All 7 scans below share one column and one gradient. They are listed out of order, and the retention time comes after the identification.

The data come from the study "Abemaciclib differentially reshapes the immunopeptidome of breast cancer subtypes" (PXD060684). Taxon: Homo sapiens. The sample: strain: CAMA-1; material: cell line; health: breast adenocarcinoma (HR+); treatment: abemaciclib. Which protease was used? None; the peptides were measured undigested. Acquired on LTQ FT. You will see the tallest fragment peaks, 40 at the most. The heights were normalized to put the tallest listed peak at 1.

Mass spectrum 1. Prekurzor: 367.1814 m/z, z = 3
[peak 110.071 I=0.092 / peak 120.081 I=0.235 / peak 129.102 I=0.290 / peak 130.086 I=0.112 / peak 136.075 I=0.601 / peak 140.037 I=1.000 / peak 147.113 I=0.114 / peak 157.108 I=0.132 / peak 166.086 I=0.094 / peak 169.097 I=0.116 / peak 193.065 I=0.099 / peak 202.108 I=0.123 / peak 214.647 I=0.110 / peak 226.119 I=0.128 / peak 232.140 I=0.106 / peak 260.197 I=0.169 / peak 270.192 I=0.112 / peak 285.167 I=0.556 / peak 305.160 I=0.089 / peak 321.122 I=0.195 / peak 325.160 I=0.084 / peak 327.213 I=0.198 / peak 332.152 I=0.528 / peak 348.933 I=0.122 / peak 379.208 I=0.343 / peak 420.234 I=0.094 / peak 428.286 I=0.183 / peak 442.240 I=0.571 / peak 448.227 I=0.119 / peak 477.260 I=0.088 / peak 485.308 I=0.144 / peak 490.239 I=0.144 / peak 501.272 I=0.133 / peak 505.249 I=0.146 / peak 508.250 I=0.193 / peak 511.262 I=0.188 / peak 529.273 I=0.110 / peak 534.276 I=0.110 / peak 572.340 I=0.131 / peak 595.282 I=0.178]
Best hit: RQYGSEGRF
How sure: confident
Other candidates: none close
Assignments: 166.086 [y1], 379.208 [y3], 508.250 [y4], 595.282 [y5], 285.167 [b2], 448.227 [b3], 505.249 [b4], 305.160 [y2-NH3], 490.239 [y4-H2O], 420.234 [a3], 120.081 [immonium F], 136.075 [immonium Y]
Probable second peptide in the scan: RLGDSSGPALK/3 at m/z 367.54, with 147.113 [y1], 260.197 [y2], 270.192 [b2], 327.213 [b3], 428.286 [y4], 442.240 [b4], 485.308 [y5], 529.273 [b5], 572.340 [y6]
Elution time: 26.5 minutes

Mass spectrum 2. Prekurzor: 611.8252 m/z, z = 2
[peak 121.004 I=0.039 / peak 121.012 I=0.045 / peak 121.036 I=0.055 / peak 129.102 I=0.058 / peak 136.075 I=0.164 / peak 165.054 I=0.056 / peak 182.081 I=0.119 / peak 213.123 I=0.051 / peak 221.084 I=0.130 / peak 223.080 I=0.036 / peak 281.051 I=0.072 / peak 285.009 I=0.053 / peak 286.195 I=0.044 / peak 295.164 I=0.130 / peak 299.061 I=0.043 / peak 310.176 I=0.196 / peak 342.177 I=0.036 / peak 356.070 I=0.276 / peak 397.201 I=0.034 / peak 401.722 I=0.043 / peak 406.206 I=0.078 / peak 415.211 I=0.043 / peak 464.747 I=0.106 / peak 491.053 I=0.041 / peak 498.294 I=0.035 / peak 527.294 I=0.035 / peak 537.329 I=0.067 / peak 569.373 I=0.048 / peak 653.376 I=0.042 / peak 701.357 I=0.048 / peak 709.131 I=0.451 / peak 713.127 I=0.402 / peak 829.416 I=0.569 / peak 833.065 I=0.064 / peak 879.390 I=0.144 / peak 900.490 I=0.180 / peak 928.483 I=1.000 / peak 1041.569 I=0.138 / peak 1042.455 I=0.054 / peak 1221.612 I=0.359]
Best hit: RIQESSQVLY
How sure: confident
Other candidates: none close
Assignments: 182.081 [y1], 295.164 [y2], 527.294 [b4], 701.357 [b6], 829.416 [b7], 415.211 [b7++], 928.483 [b8], 464.747 [b8++], 1041.569 [b9], 342.177 [b6-H2O++], 406.206 [b7-H2O++], 900.490 [a8], 136.075 [immonium Y]
Elution time: 49.1 minutes

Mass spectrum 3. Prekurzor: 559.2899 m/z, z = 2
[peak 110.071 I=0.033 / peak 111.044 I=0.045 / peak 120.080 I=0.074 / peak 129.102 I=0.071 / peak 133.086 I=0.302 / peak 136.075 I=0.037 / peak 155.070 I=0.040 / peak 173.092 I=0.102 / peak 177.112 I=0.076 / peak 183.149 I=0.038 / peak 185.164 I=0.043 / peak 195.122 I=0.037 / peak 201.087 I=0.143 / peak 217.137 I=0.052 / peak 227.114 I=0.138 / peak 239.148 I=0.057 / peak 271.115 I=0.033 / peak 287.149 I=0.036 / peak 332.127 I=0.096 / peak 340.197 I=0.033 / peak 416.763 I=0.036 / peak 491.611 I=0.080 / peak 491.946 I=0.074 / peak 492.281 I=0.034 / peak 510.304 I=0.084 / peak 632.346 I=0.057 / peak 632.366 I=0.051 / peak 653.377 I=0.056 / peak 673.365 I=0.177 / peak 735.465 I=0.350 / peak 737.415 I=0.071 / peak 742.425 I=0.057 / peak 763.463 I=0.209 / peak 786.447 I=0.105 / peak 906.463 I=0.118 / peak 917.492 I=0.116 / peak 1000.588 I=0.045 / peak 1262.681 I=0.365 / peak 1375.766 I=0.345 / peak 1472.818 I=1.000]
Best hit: AEMLYGLIHA
How sure: confident
Other candidates: none close
Assignments: 227.114 [y2], 340.197 [y3], 510.304 [y5], 673.365 [y6], 786.447 [y7], 917.492 [y8], 201.087 [b2], 332.127 [b3], 173.092 [a2], 110.071 [immonium H], 136.075 [immonium Y]
Elution time: 97.8 minutes

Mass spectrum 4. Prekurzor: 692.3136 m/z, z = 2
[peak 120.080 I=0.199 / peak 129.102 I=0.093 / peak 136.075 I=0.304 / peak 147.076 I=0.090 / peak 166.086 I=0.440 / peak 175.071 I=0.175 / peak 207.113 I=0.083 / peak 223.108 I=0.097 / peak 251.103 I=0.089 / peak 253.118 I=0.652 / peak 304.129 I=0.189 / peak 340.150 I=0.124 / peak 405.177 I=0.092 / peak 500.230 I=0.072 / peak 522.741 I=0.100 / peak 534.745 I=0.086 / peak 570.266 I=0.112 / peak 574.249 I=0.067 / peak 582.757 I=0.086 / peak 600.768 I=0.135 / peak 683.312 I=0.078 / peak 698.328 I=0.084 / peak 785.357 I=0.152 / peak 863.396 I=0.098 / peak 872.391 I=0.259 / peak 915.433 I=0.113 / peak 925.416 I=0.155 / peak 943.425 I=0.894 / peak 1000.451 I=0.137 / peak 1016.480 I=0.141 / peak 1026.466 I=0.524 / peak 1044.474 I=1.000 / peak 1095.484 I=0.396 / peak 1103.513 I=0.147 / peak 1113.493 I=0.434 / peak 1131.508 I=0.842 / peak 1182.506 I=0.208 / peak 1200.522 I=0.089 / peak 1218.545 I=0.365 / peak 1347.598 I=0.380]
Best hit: YSYRQSSATSSF
How sure: confident
Other candidates: none close
Assignments: 166.086 [y1], 253.118 [y2], 340.150 [y3], 251.103 [b2], 570.266 [b4], 698.328 [b5], 785.357 [b6], 872.391 [b7], 943.425 [b8], 1044.474 [b9], 522.741 [b9++], 1131.508 [b10], 1218.545 [b11], 925.416 [b8-H2O], 1026.466 [b9-H2O], 1113.493 [b10-H2O], 1200.522 [b11-H2O], 600.768 [b11-H2O++], 223.108 [a2], 915.433 [a8], 1016.480 [a9], 1103.513 [a10], 683.312 [p-H2O++], 147.076 [int. SS-CO], 175.071 [int. SS], 120.080 [immonium F], 136.075 [immonium Y]
Elution time: 47.3 minutes

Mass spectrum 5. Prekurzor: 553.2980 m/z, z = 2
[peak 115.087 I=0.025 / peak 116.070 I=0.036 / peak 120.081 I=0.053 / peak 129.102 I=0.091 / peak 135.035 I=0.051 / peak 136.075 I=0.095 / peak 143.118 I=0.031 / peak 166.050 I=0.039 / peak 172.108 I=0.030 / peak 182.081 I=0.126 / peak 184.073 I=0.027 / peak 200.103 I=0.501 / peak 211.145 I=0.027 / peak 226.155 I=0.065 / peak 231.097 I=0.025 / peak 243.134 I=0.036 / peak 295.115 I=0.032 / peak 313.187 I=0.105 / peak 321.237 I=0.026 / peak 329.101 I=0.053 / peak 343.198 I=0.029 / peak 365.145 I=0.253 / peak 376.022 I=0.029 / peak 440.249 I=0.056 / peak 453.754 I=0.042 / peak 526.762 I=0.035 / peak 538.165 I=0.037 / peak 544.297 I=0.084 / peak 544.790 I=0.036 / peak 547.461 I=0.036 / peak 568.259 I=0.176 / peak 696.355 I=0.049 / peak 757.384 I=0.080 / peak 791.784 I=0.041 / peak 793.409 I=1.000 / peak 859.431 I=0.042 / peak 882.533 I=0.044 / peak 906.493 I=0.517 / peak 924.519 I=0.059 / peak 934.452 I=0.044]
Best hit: AQLPKPTSTY
How sure: confident
Other candidates: none close
Assignments: 182.081 [y1], 568.259 [y5], 696.355 [y6], 793.409 [y7], 906.493 [y8], 453.754 [y8++], 200.103 [b2], 313.187 [b3], 924.519 [b9], 172.108 [a2], 544.297 [p-H2O++], 544.790 [p-NH3++], 211.145 [int. LP], 226.155 [int. PK], 136.075 [immonium Y]
Elution time: 43.8 minutes

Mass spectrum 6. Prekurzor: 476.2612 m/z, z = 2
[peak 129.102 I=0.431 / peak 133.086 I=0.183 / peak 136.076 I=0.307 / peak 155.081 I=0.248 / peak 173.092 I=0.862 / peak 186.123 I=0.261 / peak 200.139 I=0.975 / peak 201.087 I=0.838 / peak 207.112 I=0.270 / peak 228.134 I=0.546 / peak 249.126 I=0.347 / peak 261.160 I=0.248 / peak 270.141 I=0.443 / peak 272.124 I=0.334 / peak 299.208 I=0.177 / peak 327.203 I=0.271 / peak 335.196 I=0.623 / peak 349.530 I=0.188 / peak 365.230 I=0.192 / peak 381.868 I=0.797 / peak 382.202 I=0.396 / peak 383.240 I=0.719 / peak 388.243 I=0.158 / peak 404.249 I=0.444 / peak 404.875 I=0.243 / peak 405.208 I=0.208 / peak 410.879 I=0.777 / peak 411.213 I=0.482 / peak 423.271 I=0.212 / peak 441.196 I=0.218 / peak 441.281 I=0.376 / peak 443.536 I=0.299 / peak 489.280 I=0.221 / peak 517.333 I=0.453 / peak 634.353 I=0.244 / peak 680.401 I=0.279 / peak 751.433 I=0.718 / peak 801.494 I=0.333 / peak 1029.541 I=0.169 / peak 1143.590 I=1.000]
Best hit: AEAYLGKTV
How sure: confident
Other candidates: none close
Assignments: 404.249 [y4], 517.333 [y5], 680.401 [y6], 751.433 [y7], 201.087 [b2], 272.124 [b3], 173.092 [a2], 299.208 [int. LGK], 136.076 [immonium Y]
Elution time: 43.4 minutes

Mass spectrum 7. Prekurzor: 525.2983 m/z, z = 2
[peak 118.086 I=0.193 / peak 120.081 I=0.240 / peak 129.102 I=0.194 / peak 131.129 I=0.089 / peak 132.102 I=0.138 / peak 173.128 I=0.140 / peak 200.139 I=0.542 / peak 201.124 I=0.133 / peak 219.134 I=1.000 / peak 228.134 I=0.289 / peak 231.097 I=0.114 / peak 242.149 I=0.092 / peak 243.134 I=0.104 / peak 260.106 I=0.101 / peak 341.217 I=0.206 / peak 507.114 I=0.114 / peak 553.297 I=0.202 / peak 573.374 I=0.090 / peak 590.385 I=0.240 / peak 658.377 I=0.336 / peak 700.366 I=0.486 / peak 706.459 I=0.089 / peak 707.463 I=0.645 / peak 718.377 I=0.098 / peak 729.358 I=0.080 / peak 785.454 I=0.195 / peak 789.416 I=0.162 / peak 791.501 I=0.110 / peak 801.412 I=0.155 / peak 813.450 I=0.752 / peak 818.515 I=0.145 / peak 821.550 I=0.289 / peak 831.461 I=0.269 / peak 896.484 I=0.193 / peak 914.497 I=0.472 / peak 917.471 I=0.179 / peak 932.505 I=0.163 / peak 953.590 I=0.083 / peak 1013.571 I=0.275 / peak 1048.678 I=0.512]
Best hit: EEAKIFITV
How sure: confident
Other candidates: none close
Assignments: 118.086 [y1], 219.134 [y2], 791.501 [y7], 718.377 [b6], 831.461 [b7], 932.505 [b8], 201.124 [y2-H2O], 553.297 [b5-H2O], 700.366 [b6-H2O], 813.450 [b7-H2O], 914.497 [b8-H2O], 231.097 [a2], 200.139 [int. AK], 120.081 [immonium F]
Elution time: 83.3 minutes